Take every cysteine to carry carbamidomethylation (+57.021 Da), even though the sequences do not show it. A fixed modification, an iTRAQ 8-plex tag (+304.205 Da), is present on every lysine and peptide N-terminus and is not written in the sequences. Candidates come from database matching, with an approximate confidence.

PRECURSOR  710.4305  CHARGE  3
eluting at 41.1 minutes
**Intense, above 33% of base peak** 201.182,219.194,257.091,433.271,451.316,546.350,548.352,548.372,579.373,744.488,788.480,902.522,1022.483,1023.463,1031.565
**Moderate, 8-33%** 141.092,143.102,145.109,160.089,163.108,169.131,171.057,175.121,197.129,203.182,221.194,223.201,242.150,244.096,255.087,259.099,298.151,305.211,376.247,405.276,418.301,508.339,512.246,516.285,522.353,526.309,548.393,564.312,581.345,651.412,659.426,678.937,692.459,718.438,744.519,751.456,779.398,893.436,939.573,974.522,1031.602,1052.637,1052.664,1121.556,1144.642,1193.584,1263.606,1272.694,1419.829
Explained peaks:
ion	m/z
y1 +K	451.316
y2 +P	548.372
y4 +PV	744.488
b1 +Q	433.271
b2 +I	546.350
b4 +LE	788.480
b5 +N	902.522
b6 +E	1031.565
b7 +L	1144.642
b8 +Q	1272.694
a1	405.276
intact tag	305.211
Putative peptide: QILENELQIPVPK
Estimated probability: 99%
Runners-up: none in contention
PTMs: only the fixed ones
Chemical formula: C83[13C]14H165N23[15N]2O27
Theoretical neutral mass: 2128.2717 Da
Bond coverage: 10 of 12
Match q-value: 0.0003
Source protein: FAS-associated factor 1 (Faf1, P54731)
Species: Mus musculus
Residues the ladder does not order: L3-E4, P10-V11

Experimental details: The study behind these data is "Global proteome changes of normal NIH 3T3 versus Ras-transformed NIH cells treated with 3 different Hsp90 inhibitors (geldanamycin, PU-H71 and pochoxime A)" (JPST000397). Species sampled: Mus musculus. Recorded for this sample: material: cultured fibroblast cells; time: 24 h treatment; medium: DMEM with 10% fetal bovine serum; mixed in run: normal NIH-3T3 and Ras-transformed NIH-3T3 cells treated with vehicle (DMSO), geldanamycin, PU-H71 or pochoxime A. Cleaved with trypsin. The peptides were measured on TripleTOF 5600.